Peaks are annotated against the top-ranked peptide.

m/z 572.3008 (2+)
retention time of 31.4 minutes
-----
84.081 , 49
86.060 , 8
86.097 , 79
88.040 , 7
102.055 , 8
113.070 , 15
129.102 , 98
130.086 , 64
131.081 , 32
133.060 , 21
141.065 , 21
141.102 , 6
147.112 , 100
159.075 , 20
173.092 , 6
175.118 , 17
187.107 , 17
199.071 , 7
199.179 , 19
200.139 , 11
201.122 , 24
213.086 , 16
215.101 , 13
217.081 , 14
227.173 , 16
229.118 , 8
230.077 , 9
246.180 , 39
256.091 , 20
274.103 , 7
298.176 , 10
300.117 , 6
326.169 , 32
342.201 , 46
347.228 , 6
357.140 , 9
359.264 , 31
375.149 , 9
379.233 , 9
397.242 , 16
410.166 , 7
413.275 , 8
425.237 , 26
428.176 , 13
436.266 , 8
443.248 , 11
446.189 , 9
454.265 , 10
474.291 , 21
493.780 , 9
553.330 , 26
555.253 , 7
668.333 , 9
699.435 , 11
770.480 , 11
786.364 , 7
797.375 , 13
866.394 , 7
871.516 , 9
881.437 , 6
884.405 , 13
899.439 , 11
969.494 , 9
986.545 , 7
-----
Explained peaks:
y1: 147.112
y3: 347.228
b5: 555.253
b6: 668.333
b7: 797.375
b8: 884.405
y1-H2O: 129.102
y1-NH3: 130.086
b8-H2O: 866.394
internal IESI: 443.248
imm(K-NH3): 84.081
imm(L/I): 86.097
imm(E): 102.055
Match: (-17.03)-QRESAIESIK - 99%
Mods: cyclisation to pyroglutamate on the N-terminus; Formula: C48H82N14O18; Theoretical neutral mass: 1142.5932 Da; Error: -5.3 ppm; Intensity explained: 38%; Backbone bonds with an ion: 5 of 9; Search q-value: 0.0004; From protein: Outer membrane lipoprotein-sorting protein (NITMOv2_1466, A0A0K2GAB4); Protein positions: 63-72; Neutral mass: 1142.587 Da; Order taken from the database: Q1-A5

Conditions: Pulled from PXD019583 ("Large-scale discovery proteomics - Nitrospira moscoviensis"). Sample species: Nitrospira moscoviensis. Recorded for this sample: run type: fraction series; strain: M-1; genome: NZ_CP011801.1; material: cells; medium: NOB mineral salts medium with nitrite; setting: membrane bioreactor, steady state; extract: soluble protein fraction, high pH reversed-phase fractionated; fraction: high pH fraction 2. For digestion, trypsin was used. The mass spectrometer used for acquisition was Q Exactive.